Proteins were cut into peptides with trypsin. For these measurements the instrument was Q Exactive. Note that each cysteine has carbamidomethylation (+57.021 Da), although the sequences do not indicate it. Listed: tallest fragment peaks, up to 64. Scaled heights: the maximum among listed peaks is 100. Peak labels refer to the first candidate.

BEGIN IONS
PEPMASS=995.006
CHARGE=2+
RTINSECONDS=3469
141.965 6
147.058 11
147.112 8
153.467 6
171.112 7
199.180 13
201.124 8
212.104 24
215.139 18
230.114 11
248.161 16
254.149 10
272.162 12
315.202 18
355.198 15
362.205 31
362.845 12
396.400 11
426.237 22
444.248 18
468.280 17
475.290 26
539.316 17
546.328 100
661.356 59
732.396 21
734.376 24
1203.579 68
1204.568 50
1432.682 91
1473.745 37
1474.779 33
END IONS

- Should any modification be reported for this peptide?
  Yes. Reportable: deamidation on N14.

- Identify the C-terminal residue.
  Lysine [K].

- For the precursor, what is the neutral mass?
  It is 1987.997 Da, since (m/z − 1.00728) × 2 gives that value.

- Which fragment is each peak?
  147.112 -> y1; 171.112 -> internal GL; 212.104 -> b3-H2O; 215.139 -> internal LT; 230.114 -> b3; 248.161 -> y2; 254.149 -> internal TGL-H2O; 272.162 -> internal TGL; 362.205 -> y3; 426.237 -> b5-H2O; 444.248 -> b5; 475.290 -> y4; 539.316 -> b6-H2O; 546.328 -> y5; 661.356 -> y6; 732.396 -> y7; 1203.579 -> y11; 1432.682 -> y13

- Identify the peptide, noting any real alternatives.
  ATGLTLTQGWNNAN[+0.9840]ALNTK
Assignment confidence: very high, 98%

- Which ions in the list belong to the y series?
  y1, y2, y3, y4, y5, y6, y7, y11 and y13.

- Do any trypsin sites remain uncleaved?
  There are none.